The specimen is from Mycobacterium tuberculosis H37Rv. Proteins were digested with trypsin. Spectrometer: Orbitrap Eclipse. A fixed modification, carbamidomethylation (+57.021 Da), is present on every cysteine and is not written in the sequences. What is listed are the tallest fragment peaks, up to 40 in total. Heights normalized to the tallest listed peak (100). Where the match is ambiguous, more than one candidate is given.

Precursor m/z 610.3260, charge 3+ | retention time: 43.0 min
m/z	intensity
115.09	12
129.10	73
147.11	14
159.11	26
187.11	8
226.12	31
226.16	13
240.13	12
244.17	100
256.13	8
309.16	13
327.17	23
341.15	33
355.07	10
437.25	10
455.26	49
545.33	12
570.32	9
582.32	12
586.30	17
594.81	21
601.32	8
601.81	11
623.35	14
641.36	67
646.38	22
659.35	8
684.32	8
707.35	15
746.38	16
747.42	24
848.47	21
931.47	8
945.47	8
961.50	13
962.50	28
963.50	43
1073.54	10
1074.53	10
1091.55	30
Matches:
* SVKPASAPQDTTTSTIPK, very strong
PTMs: none; Elemental formula: C78H133N21O29; Error: -0.9 ppm; Matched intensity: 72%; From protein: RNA polymerase sigma factor SigA (sigA, P9WGI1); Residues: 57-74; Species: Mycobacterium tuberculosis; Measured neutral mass: 1827.956 Da
Fragment matches: 244.17 y2 | 129.10 y1-H2O | 641.36 b7 | 963.50 y9 | 341.15 int(PQD) | 226.12 int(PQ) | 1091.55 y10 | 159.11 a2 | 747.42 y7 | 327.17 int(PASA) | 646.38 y6 | 848.47 y8 | 594.81 y11²⁺ | 586.30 y11-NH3²⁺ | 147.11 y1 | 623.35 b7-H2O | 226.16 y2-H2O | 545.33 y5 | 1073.54 y10-H2O | 1074.53 y10-NH3 | 570.32 b6 | 256.13 int(PAS) | 187.11 b2